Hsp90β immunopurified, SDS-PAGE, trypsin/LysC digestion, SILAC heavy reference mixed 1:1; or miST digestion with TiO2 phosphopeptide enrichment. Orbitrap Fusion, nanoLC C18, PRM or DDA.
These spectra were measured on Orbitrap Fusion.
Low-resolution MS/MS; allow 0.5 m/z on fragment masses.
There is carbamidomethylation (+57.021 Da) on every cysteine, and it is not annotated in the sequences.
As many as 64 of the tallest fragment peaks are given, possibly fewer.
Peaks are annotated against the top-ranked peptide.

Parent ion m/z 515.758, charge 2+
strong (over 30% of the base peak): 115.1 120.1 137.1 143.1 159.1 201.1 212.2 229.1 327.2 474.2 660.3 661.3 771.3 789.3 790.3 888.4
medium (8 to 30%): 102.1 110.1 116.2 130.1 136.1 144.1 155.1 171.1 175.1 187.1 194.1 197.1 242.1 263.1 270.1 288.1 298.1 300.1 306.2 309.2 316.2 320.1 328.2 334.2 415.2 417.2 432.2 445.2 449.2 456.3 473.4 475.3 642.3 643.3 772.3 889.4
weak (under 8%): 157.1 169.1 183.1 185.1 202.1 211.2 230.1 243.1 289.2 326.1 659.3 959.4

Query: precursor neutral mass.
Computed: 1029.501 Da. Method: (m/z − 1.00728) × 2.

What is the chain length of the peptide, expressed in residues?
It contains 9 residues.

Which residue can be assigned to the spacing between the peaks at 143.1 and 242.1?
Gap: 99.0 | Match: valine (V) | Residue mass: 99.1

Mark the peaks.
[(155.1, "y1"), (212.2, "y2"), (327.2, "y3"), (474.2, "y4"), (660.3, "y5"), (789.3, "y6"), (888.4, "y7"), (959.4, "y8"), (143.1, "b2"), (242.1, "b3"), (137.1, "y1-H2O"), (194.1, "y2-H2O"), (309.2, "y3-H2O"), (642.3, "y5-H2O"), (643.3, "y5-NH3"), (115.1, "a2"), (120.1, "immonium F"), (159.1, "immonium W"), (475.3, "y4 13C"), (661.3, "y5 13C"), (790.3, "y6 13C"), (889.4, "y7 13C")]

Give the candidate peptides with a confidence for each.
  AAVEWFDGK(+8.01), probability 99%